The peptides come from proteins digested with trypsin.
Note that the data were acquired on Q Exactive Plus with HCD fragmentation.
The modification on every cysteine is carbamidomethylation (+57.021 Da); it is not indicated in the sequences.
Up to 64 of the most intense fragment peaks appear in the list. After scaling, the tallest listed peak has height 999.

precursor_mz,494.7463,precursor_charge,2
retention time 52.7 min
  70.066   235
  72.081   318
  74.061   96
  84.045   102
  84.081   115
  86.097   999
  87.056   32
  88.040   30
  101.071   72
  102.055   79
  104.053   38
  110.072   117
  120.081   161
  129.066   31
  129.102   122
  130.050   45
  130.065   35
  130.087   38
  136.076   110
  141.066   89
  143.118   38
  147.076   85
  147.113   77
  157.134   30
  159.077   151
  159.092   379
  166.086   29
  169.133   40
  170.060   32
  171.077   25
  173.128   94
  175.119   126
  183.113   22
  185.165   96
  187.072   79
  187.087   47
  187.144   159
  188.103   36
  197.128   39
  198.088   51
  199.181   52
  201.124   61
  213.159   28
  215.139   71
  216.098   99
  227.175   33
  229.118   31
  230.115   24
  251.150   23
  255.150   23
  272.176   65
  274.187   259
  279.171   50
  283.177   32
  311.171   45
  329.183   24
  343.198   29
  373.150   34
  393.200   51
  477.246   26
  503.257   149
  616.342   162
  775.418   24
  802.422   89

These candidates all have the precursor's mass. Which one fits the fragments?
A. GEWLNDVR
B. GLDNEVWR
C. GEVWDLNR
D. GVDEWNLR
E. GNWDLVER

Which one? A, GEWLNDVR. Series b and y, matched ions: 7 for A, 1 for B, 3 for C, 1 for D and 1 for E.

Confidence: 99%
Assigned peaks: 72.081 (imm. V) | 84.045 (imm. E-H2O) | 86.097 (imm. L/I) | 87.056 (imm. N) | 88.040 (imm. D) | 102.055 (imm. E) | 159.077 (a2) | 159.092 (imm. W) | 175.119 (y1) | 187.072 (b2) | 274.187 (y2) | 373.150 (b3) | 393.200 (y6-NH3 2+) | 503.257 (y4) | 616.342 (y5) | 802.422 (y6)